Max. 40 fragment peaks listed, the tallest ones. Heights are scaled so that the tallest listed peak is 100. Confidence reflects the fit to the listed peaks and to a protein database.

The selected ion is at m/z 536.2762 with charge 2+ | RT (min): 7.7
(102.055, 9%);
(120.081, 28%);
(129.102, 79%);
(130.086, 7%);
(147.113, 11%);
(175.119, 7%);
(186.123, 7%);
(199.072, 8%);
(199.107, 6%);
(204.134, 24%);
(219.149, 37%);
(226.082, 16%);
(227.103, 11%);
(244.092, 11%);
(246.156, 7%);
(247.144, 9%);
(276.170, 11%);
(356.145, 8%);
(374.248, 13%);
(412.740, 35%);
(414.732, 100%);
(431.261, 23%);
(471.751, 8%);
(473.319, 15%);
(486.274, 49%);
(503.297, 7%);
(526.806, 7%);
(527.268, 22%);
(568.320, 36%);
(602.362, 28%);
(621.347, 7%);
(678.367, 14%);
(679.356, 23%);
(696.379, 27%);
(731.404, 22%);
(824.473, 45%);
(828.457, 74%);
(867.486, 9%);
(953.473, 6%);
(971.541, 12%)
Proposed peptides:
- ENPEEVKAR: near certain
Modifications: none | Molecular formula: C44H74N14O17 | Error: +2.1 ppm | Explained intensity: 39% | Bond coverage: 8 of 8 | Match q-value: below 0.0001 | Protein match: Serine--tRNA ligase (serS, B2UPP6) | Position in protein: 9-17 | Protein's organism: Akkermansia muciniphila | Neutral mass: 1070.538 Da
Fragment assignments: 102.055 (a1), 175.119 (y1), 226.082 (b2-H2O), 244.092 (b2), 246.156 (y2), 356.145 (internal-PEE), 374.248 (y3), 414.732 (y7++), 471.751 (y8++), 473.319 (y4), 527.268 (precursor-H2O++), 602.362 (y5), 731.404 (y6), 828.457 (y7)
Likely interfering peptide: VFKQHGGIGK [z=2] - 147.113 (y1), 204.134 (y2), 247.144 (b2), 431.261 (y5), 503.297 (b4), 568.320 (y6), 696.379 (y7), 824.473 (y8), 867.486 (b8), 971.541 (y9)

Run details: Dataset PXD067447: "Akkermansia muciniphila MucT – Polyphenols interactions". The sample was obtained from Akkermansia muciniphila ATCC BAA-835. The study examines how the gut bacterium Akkermansia muciniphila MucT adapts at the proteome level to dietary proanthocyanidins, with attention to iron acquisition and xenosiderophore uptake. Cultures were grown in basal medium with cranberry PACs, grape skin PACs, urolithin A or a vehicle control, in triplicate, and harvested after 12 and 21 hours. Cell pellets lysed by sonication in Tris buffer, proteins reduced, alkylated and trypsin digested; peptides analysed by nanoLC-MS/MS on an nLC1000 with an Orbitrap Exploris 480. Sample details: strain: MucT (ATCC BAA-835); material: cells; medium: basal medium; treatment: vehicle control; time: 21 h. Digest: trypsin. The measurements used Orbitrap Exploris 480 as the mass spectrometer and HCD for fragmentation.